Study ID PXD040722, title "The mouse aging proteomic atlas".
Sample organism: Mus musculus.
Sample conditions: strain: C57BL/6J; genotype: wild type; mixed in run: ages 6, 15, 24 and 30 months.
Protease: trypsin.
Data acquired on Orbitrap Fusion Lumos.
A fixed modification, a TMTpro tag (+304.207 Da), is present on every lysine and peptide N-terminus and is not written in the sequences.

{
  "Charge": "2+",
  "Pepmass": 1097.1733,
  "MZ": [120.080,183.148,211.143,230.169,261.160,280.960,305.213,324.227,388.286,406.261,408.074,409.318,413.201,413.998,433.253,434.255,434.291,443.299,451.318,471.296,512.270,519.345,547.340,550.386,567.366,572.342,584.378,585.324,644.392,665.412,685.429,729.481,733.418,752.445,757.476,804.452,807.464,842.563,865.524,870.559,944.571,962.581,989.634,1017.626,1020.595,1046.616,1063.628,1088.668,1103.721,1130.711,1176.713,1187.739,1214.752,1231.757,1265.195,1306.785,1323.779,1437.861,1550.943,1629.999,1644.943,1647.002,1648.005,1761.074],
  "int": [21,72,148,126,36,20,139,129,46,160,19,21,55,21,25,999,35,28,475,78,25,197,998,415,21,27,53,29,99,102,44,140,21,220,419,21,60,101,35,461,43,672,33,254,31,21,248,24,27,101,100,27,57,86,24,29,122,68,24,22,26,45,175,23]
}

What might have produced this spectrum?
ELPLIFITPLSDVK [99%]

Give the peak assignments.
y(1) +K: 451.318
y(2) +V: 550.386
y(3) +D: 665.412
y(4) +S: 752.445
y(5) +L: 865.524
y(6) +P: 962.581
y(7) +T: 1063.628
y(8) +I: 1176.713
y(9) +F: 1323.779
y(12) +PLI: 1647.002
b(1) +E: 434.255
b(2) +L: 547.340
b(3) +P: 644.392
b(4) +L: 757.476
b(5) +I: 870.559
b(6) +F: 1017.626
b(7) +I: 1130.711
b(8) +T: 1231.757
y(1)-NH3: 434.291
y(6)-H2O: 944.571
a(1): 406.261
a(2): 519.345
a(4): 729.481
a(5): 842.563
a(6): 989.634
internal-LP-CO: 183.148
internal-LP: 211.143
internal-IF: 261.160
internal-LPL: 324.227
internal-PLSD: 413.201
internal-PLIF: 471.296
internal-PLSDV: 512.270
internal-PLIFI: 584.378
internal-PLIFIT: 685.429
immonium F: 120.080
cleaved tag: 305.213

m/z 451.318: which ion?
At m/z 451.318: y(1), corresponding to the last residue (K), charge 1+.